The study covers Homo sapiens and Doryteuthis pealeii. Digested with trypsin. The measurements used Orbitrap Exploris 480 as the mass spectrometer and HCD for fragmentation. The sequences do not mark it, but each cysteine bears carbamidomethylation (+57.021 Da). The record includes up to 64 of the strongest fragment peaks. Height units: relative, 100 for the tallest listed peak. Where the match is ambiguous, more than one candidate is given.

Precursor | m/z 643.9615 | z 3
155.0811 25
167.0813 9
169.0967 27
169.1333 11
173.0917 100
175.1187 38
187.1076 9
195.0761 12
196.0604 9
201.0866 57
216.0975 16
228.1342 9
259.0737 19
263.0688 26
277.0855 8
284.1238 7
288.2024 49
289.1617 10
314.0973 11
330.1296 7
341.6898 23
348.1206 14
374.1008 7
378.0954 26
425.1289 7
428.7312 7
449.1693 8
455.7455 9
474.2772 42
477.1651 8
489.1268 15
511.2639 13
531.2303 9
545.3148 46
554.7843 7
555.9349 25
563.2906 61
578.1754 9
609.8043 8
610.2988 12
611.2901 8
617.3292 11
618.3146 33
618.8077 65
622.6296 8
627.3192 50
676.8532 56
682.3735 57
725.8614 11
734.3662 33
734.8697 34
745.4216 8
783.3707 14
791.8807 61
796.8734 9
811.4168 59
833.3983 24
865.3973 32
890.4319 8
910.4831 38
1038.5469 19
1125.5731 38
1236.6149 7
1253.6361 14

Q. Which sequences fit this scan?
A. AEM[+15.9949]DDVQSQVEHAGKNR - very strong

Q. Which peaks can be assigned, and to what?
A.
m/z 173.0917: a2
m/z 618.8077: y11-NH3^2
m/z 563.2906: y10^2
m/z 791.8807: y14^2
m/z 811.4168: y7
m/z 682.3735: y6
m/z 201.0866: b2
m/z 676.8532: y12^2
m/z 627.3192: y11^2
m/z 545.3148: y5
m/z 474.2772: y4
m/z 175.1187: y1
m/z 910.4831: y8
m/z 1125.5731: y10
m/z 734.8697: y13^2 13C
m/z 618.3146: y11-H2O^2
m/z 734.3662: y13^2
m/z 865.3973: y15^2
m/z 263.0688: int. M[+15.9949]D
m/z 378.0954: int. M[+15.9949]DD
m/z 833.3983: y15-CH4SO^2
m/z 341.6898: y6^2
m/z 259.0737: int. EM[+15.9949]-H2O
m/z 1038.5469: y9
m/z 216.0975: int. QS
m/z 1253.6361: y11
m/z 783.3707: y14-NH3^2
m/z 348.1206: b3
m/z 511.2639: y9-NH3^2
m/z 289.1617: y2
m/z 455.7455: y8^2
m/z 578.1754: b5
m/z 228.1342: int. VQ
m/z 622.6296: prec-CH4SO^3
m/z 277.0855: int. EM[+15.9949]
m/z 477.1651: int. M[+15.9949]DDV
m/z 330.1296: int. DDV
m/z 284.1238: b3-CH4SO
m/z 1236.6149: y11-NH3

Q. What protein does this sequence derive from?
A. Myosin heavy chain isoform C (MYH, G4V4Y8, Doryteuthis pealeii), residues 1226 to 1242 (other genes whose proteins hold it: 1).

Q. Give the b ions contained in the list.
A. b2, b3 and b5.

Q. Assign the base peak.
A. Ion a2 is the peak at m/z 173.0917: the first 2 residues (AE), charge 1+, minus CO.